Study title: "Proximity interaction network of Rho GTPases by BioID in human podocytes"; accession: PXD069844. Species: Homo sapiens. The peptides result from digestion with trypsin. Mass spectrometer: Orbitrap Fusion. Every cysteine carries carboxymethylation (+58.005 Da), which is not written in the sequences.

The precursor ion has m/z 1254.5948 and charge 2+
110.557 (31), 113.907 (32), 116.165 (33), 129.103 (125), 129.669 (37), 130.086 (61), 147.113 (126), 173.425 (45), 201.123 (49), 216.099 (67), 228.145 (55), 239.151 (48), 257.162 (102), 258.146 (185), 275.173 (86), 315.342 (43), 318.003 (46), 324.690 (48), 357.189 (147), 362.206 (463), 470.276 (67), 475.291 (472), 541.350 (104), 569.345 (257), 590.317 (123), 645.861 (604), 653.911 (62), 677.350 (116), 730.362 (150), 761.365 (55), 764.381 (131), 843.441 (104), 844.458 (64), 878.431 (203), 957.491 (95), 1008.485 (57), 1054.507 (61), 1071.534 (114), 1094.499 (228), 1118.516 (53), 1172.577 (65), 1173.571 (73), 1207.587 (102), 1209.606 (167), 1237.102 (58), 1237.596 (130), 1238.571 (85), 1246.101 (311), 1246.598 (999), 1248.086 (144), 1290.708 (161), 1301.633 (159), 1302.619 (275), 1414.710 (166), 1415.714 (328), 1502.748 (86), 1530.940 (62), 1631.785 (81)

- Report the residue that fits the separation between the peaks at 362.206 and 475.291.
  The difference is 113.085, which corresponds to leucine or isoleucine (L/I), residue mass 113.084.

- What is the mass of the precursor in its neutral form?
  From (m/z − 1.00728) × 2 we get 2507.175 Da.

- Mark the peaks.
  y1 (147.11), y2 (275.17), y3 (362.21), y4 (475.29), y5 (590.32), y6 (677.35), y7 (764.38), y8 (878.43), y10 (1094.50), y11 (1207.59), b2 (228.15), b3 (357.19), b4 (470.28), b5 (569.35), b6 (730.36), b7 (843.44), b8 (957.49), b9 (1071.53), b10 (1172.58), b11 (1301.63), b12 (1414.71), y1-H2O (129.10), y1-NH3 (130.09), y2-H2O (257.16), y2-NH3 (258.15), b9-NH3 (1054.51), a5 (541.35), precursor-NH3 2+ (1246.10), IS internal (201.12), NT internal (216.10), b10 M+1 (1173.57)

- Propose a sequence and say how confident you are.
  #1 RAELVCLNNTEISENSSDLSQK 0.99